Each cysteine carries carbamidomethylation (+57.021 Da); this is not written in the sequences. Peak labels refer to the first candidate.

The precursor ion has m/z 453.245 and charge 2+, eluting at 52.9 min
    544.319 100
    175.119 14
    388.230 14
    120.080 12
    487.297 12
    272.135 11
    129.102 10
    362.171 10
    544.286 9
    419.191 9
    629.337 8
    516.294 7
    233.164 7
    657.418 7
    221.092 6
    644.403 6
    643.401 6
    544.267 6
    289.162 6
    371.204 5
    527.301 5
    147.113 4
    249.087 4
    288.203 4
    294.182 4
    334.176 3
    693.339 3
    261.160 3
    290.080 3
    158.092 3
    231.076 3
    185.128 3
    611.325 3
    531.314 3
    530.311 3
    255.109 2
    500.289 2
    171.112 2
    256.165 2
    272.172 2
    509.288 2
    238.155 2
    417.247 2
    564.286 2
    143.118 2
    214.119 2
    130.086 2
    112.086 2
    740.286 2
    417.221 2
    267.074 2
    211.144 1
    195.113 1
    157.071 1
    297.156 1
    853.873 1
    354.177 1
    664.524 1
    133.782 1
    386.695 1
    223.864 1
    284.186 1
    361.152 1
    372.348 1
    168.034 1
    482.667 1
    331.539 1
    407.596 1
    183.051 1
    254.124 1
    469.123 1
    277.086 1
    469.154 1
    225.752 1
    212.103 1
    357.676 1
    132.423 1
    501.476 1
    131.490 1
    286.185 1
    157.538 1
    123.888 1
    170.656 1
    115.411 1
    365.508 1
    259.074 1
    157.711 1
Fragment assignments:
112.086	imm. R-NH3
158.092	y1-NH3
175.119	y1
214.119	internal VN
256.165	internal VGV
272.135	y2-NH3
289.162	y2
334.176	a3
362.171	b3
371.204	y3-NH3
388.230	y3
419.191	b4
487.297	y4
544.319	y5
Possible sequences: {"(ac)-GYVGVVNR": "99%"}
Matched intensity: 50%
Protein match: Dynamin-3 (DNM3, Q9UQ16)
Position in protein: 230-237
Protein's organism: Homo sapiens
Residues the ladder does not order: G1-V3

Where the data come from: Species: Homo sapiens. The sample: clinical group: histologically normal; time: adult; material: frontal cortex; extract: basic reversed-phase peptide fractionation; method: basic reversed-phase fractionation, LTQ Orbitrap Elite; fraction: 22. Enzyme: trypsin. Fragmentation by HCD.